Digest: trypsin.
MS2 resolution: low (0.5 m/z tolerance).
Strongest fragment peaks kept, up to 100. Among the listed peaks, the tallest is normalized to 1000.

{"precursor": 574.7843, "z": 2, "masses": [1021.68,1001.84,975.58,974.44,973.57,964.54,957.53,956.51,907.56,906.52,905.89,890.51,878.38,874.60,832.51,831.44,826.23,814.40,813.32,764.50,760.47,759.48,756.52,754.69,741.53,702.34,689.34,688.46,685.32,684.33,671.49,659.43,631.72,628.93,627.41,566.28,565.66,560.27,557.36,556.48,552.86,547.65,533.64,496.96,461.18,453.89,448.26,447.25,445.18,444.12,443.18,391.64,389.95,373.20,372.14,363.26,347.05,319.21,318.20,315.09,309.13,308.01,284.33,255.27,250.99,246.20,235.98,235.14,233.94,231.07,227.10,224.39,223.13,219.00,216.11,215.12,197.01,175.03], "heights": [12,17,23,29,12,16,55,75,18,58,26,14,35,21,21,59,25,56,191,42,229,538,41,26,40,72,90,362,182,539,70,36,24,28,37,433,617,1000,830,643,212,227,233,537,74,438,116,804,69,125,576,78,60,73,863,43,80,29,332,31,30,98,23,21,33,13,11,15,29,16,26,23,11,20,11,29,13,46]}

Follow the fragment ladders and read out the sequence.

Precursor at m/z 574.7843 and 2+, hence neutral mass 1147.554 Da.

y ions: C-terminus first, starting mass water plus a proton (19.018):
y1 175.03: +156.01 = R
y 318.20: +143.17 = a gap of unknown composition
y 447.25: +129.05 = E
y 560.27: +113.02 = L/I
y 688.46: +128.19 = K/Q
y 759.48: +71.02 = A
y 906.52: +147.04 = possibly F, or M(+15.99)
Taking the last y ion from MH+ leaves 242.04 = a gap consistent with E + L/I, or K/Q + N

b ions: N-terminus first, starting mass one proton (1.007):
b 461.18: +460.17 = a gap of unknown composition
b 702.34: +241.16 = a gap consistent with K/Q + L/I
b 831.44: +129.10 = E
b 974.44: +143.00 = a gap of unknown composition
From the final b ion to the whole peptide (MH+ minus water): 156.11 = R

Together the steps give {242.04}{147.04}A(K/Q)LE{143.00}R, with each open stretch written as its mass. I and L are not distinguished.

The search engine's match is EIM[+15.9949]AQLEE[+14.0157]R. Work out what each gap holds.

EI weighs 242.127, for the gap of 242.04.
M[+15.9949] weighs 147.035, for the gap of 147.04.
E[+14.0157] weighs 143.058, for the gap of 143.00.
The peptide's calculated mass is 1147.554 Da.

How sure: probable
Fragment assignments:
  175.03 y1
  215.12 a2
  318.20 y2
  372.14 b3-H2O
  373.20 b3-H2O+i
  443.18 b4-H2O
  444.12 b4-H2O+i
  447.25 y3
  448.26 y3+i
  453.89 y7²⁺
  461.18 b4
  560.27 y4
  565.66 precursor-H2O²⁺
  684.33 b6-H2O
  688.46 y5
  689.34 y5+i
  702.34 b6
  741.53 y6-H2O
  759.48 y6
  760.47 y6+i
  813.32 b7-H2O
  831.44 b7
  832.51 b7+i
  906.52 y7
  907.56 y7+i
  956.51 b8-H2O
  974.44 b8